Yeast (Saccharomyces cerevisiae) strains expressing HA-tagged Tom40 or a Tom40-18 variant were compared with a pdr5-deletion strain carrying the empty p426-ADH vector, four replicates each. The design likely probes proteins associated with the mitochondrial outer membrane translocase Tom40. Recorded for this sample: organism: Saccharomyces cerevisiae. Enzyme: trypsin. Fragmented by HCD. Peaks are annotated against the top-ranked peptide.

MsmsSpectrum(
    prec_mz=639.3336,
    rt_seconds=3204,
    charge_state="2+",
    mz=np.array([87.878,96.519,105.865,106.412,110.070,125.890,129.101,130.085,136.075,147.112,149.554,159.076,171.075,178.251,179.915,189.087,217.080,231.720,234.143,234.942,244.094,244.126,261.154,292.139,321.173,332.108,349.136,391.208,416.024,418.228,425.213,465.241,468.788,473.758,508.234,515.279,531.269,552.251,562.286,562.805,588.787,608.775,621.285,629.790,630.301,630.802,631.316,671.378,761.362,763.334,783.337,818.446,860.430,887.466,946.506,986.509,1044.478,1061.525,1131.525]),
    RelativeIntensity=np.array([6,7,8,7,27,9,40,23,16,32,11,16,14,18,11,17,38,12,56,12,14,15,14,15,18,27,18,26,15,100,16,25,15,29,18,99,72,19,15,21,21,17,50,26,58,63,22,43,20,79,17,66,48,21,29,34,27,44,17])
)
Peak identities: y1 = 147.112 | y2 = 234.143 | y3 = 321.173 | y4 = 418.228 | y9 = 887.466 | y10 = 986.509 | y11(2+) = 562.286 | b3 = 292.139 | b4 = 391.208 | b8 = 761.362 | b9 = 860.430 | b12 = 1131.525 | y1-H2O = 129.101 | y1-NH3 = 130.085 | b6-NH3 = 630.301 | H immonium = 110.070
First choice: PGHVQQGGVPSSK
How sure: almost certain, 99%
Not ruled out: none close
Mods: none
Chemical formula: C54H88N18O18
Error: +0.2 ppm
Share of listed intensity explained: 33%
Precursor neutral mass: 1276.653 Da
Cleavage: one end was not made by the enzyme
Residues the ladder does not order: P1-G2, Q5-G8